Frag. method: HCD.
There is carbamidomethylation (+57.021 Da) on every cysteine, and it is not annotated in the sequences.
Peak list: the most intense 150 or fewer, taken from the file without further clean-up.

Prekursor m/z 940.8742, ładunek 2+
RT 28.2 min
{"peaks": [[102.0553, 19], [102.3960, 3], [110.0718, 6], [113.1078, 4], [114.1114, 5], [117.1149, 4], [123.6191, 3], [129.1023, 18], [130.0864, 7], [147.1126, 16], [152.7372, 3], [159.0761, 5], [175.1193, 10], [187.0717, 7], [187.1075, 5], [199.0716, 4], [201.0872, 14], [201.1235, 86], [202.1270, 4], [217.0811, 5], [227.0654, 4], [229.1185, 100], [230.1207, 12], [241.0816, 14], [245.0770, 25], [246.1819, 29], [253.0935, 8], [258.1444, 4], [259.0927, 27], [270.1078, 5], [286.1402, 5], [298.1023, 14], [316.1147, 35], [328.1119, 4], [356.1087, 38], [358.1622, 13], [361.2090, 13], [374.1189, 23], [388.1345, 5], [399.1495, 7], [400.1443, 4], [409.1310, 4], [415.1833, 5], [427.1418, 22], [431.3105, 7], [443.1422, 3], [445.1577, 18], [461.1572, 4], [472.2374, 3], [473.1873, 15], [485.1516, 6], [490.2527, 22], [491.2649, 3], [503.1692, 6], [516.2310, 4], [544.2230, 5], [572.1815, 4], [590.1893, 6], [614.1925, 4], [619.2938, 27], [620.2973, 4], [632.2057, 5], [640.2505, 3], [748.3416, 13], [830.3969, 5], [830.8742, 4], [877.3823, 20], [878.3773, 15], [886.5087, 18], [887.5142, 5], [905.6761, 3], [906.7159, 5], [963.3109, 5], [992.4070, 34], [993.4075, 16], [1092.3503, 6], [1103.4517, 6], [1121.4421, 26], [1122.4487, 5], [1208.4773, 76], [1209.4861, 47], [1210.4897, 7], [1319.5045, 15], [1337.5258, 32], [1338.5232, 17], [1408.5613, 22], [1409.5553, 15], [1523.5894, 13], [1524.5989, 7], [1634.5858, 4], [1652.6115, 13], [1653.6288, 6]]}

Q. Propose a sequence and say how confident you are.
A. VEEDAESEDEEEEDVK
Match confidence: 0.99
Not ruled out: n/a

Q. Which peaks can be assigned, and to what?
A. y1 at 147.1126, y2 at 246.1819, y3 at 361.2090, y4 at 490.2527, y5 at 619.2938, y6 at 748.3416, y7 at 877.3823, y8 at 992.4070, y9 at 1121.4421, y10 at 1208.4773, y11 at 1337.5258, y12 at 1408.5613, y13 at 1523.5894, y14 at 1652.6115, b2 at 229.1185, b3 at 358.1622, b4 at 473.1873, b5 at 544.2230, y1-H2O at 129.1023, y1-NH3 at 130.0864, y4-H2O at 472.2374, y9-H2O at 1103.4517, y11-H2O at 1319.5045, a2 at 201.1235, a5 at 516.2310, DA-CO internal at 159.0761, DA internal at 187.0717, ES-H2O internal at 199.0716, AE internal at 201.0872, ES internal at 217.0811, ED-H2O internal at 227.0654, EE-H2O internal at 241.0816, ED internal at 245.0770, EE internal at 259.0927, EDA-H2O internal at 298.1023, EDA internal at 316.1147, EED-H2O internal at 356.1087, EED internal at 374.1189, EEE internal at 388.1345, EEDA internal at 445.1577, Imm-E at 102.0553, a2 iso1 at 202.1270, b2 iso1 at 230.1207, y5 iso1 at 620.2973, y8 iso1 at 993.4075, y9 iso1 at 1122.4487, y10 iso1 at 1209.4861, y10 iso2 at 1210.4897, y11 iso1 at 1338.5232, y12 iso1 at 1409.5553, y13 iso1 at 1524.5989, y14 iso1 at 1653.6288

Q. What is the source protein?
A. Nucleophosmin (NPM1, P06748), residues 119 to 134.

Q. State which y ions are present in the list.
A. y1, y2, y3, y4, y5, y6, y7, y8, y9, y10, y11, y12, y13 and y14.